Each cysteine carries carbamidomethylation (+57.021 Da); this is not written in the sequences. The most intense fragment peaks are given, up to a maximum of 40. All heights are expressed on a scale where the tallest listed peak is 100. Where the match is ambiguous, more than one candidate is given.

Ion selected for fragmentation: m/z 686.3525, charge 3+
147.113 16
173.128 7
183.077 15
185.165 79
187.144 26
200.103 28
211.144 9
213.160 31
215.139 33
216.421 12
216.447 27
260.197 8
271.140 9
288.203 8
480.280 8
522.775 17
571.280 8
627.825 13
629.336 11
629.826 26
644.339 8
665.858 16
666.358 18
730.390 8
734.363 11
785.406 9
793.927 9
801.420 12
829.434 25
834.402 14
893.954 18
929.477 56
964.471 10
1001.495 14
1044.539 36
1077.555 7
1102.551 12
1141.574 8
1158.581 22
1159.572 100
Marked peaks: {"288.203": "y2", "665.858": "y11++", "829.434": "y14++", "893.954": "y15++", "929.477": "y16++", "200.103": "b2", "271.140": "b3", "785.406": "y13-NH3++", "183.077": "b2-NH3", "666.358": "y11++ isotope"}
Matches: {"AQAEAQQPVFDALRDELR": "fairly high"}
Molecular formula: C88H141N27O30 | Calculated monoisotopic mass: 2056.0338 Da | Matched intensity: 25% | Neutral mass: 2056.036 Da

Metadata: The origin of the sample is Bos taurus. Proteolysis: trypsin. Mass spectrometer Q Exactive, fragmentation HCD.